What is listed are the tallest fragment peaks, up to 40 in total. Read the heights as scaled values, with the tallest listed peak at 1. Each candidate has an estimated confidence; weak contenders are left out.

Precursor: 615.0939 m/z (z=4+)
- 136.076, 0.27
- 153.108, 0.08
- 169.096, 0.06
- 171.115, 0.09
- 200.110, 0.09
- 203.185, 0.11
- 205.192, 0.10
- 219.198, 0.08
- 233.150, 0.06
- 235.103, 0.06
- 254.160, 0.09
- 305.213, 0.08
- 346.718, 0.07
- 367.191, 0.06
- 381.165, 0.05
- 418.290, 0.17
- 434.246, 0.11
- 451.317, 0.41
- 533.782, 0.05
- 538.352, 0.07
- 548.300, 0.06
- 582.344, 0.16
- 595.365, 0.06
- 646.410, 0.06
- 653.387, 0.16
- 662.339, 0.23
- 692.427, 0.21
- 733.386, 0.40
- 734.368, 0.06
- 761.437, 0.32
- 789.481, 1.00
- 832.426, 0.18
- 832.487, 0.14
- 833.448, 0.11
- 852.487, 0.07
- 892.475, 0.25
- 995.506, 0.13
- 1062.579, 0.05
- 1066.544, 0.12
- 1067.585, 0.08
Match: [iTRAQ8plex]-ENNAVYAFLGLTAPPGSK[iTRAQ8plex]
Confidence: 0.99
Alternatives: none found
Share of listed intensity explained: 54%
Bond coverage: 10 of 17
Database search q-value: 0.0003
Peak assignments:
451.317  y_1
538.352  y_2
595.365  y_3
692.427  y_4
346.718  y_4(2+)
789.481  y_5
548.300  b_2
662.339  b_3
733.386  b_4
995.506  b_6
1066.544  b_7
169.096  int(AP)
171.115  int(AV)
136.076  Imm-Y
305.213  tag ion

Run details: The biological material was derived from Homo sapiens. Sample details: strain: Calu-3; material: cells. Digested with trypsin. Instrument = TripleTOF 5600.